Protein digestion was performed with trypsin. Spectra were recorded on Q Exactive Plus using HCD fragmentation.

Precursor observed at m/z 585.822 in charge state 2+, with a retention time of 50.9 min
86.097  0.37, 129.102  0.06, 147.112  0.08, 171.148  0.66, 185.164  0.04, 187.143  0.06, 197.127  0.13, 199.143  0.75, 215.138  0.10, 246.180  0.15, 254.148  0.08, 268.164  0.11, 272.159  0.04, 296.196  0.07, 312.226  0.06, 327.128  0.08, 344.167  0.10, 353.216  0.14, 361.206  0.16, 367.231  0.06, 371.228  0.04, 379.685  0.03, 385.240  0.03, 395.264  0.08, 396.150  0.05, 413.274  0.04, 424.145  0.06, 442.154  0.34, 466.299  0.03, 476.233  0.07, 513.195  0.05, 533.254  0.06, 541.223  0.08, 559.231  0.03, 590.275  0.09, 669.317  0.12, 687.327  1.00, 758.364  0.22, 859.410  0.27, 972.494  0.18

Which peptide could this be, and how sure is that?
VVITAPGGN[Deamidated]DVK, probability 0.99

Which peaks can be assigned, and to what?
147.112 [y1+], 246.180 [y2+], 361.206 [y3+], 476.233 [y4+], 533.254 [y5+], 590.275 [y6+], 687.327 [y7+], 344.167 [y7++], 758.364 [y8+], 379.685 [y8++], 859.410 [y9+], 972.494 [y10+], 199.143 [b2+], 312.226 [b3+], 413.274 [b4+], 129.102 [y1-H2O+], 669.317 [y7-H2O+], 395.264 [b4-H2O+], 466.299 [b5-H2O+], 171.148 [a2+], 187.143 [internal-IT-CO], 197.127 [internal-IT-H2O], 215.138 [internal-IT], 327.128 [internal-PGGN[Deamidated]], 385.240 [internal-VITA], 442.154 [internal-PGGN[Deamidated]D], 541.223 [internal-PGGN[Deamidated]DV], 86.097 [immonium L/I]